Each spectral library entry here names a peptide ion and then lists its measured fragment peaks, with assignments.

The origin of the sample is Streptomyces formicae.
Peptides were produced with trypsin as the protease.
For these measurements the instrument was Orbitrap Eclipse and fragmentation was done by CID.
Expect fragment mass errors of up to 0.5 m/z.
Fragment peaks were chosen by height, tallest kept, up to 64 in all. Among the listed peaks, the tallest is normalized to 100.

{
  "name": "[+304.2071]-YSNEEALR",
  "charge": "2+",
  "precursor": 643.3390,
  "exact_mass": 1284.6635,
  "peaks": [[1159.6, 4], [1158.6, 4], [1157.6, 4], [1156.5, 7], [1154.4, 5], [1132.6, 8], [1131.5, 84], [1130.6, 71], [1129.6, 85], [1129.0, 5], [1128.5, 100], [1127.5, 37], [1126.5, 25], [1126.2, 4], [1125.5, 88], [1124.6, 22], [1112.5, 10], [1112.0, 5], [1111.5, 39, "b7"], [1110.6, 4], [1056.5, 19], [1014.5, 10], [1013.4, 4], [998.5, 34, "b6"], [981.5, 8, "b6-NH3"], [927.4, 58, "b5"], [819.3, 5, "y7 M+1"], [818.4, 29, "y7"], [798.4, 43, "b4"], [770.4, 5, "a4"], [669.2, 4, "b3"], [634.8, 27], [634.3, 48, "p-H2O++"], [628.3, 6], [626.3, 8], [625.4, 35], [622.2, 5], [621.7, 4], [621.2, 10], [620.4, 4], [615.2, 3], [608.5, 5], [608.2, 6], [603.8, 3], [599.4, 30], [593.9, 3], [593.2, 38], [591.3, 12], [555.3, 6, "b2"], [537.3, 5, "b2-H2O"], [499.7, 9], [491.3, 4], [488.2, 45, "y4"], [468.3, 18, "b1"], [464.1, 12], [455.7, 5], [446.6, 5], [440.2, 8, "a1"], [414.3, 4], [399.7, 5], [359.3, 30, "y3"], [342.1, 5], [272.0, 5], [230.2, 4]]
}
P(correct): 99%